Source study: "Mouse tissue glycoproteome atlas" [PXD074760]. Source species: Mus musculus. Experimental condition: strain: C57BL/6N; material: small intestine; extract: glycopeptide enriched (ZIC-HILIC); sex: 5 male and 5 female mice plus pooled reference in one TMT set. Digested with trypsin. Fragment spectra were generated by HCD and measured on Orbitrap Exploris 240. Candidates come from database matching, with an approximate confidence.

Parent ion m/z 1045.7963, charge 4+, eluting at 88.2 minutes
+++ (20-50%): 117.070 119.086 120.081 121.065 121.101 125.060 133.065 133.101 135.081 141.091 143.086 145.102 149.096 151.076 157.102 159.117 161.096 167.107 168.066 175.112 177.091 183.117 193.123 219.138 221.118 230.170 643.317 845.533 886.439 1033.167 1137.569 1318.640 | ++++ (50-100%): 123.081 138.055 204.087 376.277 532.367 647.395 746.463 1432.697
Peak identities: 120.081 (imm F), 230.170 (intact tag), 376.277 (y1), 532.367 (y3), 643.317 (b7), 647.395 (y4), 746.463 (y5), 845.533 (y6), 886.439 (b10), 1318.640 (b27(2+)), 1432.697 (b29(2+))
Proposed peptides:
- RGTGGVDTAAVGGVFDVSNADRLGFSEVELVQMVVDGVK(tmt) [tentative]